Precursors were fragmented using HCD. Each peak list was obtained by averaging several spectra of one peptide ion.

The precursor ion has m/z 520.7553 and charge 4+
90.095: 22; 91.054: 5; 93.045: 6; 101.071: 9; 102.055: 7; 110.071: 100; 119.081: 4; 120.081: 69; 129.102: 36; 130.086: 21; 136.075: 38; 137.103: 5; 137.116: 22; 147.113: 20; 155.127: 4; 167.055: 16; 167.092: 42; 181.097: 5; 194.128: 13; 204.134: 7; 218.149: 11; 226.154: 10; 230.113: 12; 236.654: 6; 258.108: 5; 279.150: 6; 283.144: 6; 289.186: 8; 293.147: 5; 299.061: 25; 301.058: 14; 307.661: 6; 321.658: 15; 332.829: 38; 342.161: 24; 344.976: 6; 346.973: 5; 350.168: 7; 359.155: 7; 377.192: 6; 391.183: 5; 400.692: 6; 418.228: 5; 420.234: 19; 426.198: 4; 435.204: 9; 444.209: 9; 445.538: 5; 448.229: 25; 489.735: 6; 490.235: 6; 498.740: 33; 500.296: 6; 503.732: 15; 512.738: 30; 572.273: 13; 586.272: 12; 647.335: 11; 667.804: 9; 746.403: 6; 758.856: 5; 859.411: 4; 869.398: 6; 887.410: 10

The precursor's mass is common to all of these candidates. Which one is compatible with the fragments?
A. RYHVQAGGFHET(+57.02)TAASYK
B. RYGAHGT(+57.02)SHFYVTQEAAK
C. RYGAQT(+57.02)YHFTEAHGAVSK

(B)
b and y ions matched in the spectrum: 1 for A, 19 for B and 3 for C.

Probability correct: 99%
Fragment assignments:
m/z 101.071: immonium Q
m/z 102.055: immonium E
m/z 110.071: immonium H
m/z 120.081: immonium F
m/z 129.102: y1-H2O
m/z 130.086: y1-NH3
m/z 136.075: immonium Y
m/z 147.113: y1
m/z 218.149: y2
m/z 230.113: int. TQ
m/z 258.108: int. QE
m/z 289.186: y3
m/z 293.147: b5^2
m/z 321.658: b6^2
m/z 342.161: b9^3
m/z 359.155: int. TQE
m/z 377.192: b3
m/z 391.183: b10^3
m/z 400.692: b7^2
m/z 418.228: y4
m/z 420.234: a4
m/z 435.204: b8-H2O^2
m/z 444.209: b8^2
m/z 445.538: b11^3
m/z 448.229: b4
m/z 503.732: b9-H2O^2
m/z 512.738: b9^2
m/z 586.272: b10^2
m/z 647.335: y6
m/z 667.804: b11^2
m/z 746.403: y7
m/z 758.856: b13-H2O^2
m/z 859.411: a8
m/z 869.398: b8-H2O
m/z 887.410: b8